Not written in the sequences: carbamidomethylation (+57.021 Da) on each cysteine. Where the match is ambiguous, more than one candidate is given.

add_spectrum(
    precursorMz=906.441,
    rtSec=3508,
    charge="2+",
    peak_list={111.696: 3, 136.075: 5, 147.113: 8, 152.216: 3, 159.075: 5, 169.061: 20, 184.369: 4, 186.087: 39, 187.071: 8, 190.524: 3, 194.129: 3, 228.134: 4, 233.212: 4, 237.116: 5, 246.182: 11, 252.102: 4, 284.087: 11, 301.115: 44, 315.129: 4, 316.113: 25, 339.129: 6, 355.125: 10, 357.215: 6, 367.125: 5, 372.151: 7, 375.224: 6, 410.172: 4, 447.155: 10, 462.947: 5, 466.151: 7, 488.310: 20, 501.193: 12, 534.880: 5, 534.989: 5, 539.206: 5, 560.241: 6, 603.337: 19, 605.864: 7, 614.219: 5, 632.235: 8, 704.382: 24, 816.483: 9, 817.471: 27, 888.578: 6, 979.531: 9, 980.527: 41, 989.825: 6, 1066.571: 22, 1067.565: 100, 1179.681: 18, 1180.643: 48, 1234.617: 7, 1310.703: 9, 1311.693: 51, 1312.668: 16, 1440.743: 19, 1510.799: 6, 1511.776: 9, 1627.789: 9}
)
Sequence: GQDAEMLSYLTN[+0.9840]LEVK
Confidence in the match: 99%
Modifications: deamidation on N12
Elemental formula: C78H126N18O29S
Calculated mass: 1810.8659 Da
Intensity explained: 75%
Protein: Testis-specific Y-encoded-like protein 6 (TSPYL6, Q8N831)
Position in protein: 268-283
Protein's organism: Homo sapiens
Assignments:
Y immonium 136.075
y1 147.113
int DA-CO 159.075
b2-NH3 169.061
b2 186.087
int DA 187.071
y2 246.182
b3-NH3 284.087
b3 301.115
int QDA 315.129
int DAE 316.113
b4-NH3 355.125
y3-H2O 357.215
b4 372.151
y3 375.224
int DAEM 447.155
y4 488.310
b5 501.193
y5 603.337
b6-H2O 614.219
b6 632.235
y6 704.382
y7 817.471
y8 980.527
y9 1067.565
y10 1180.643
y11 1311.693
y12 1440.743
y13 1511.776

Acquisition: The sample under study is from Homo sapiens. Proteolysis: trypsin. Fragmentation was carried out by HCD.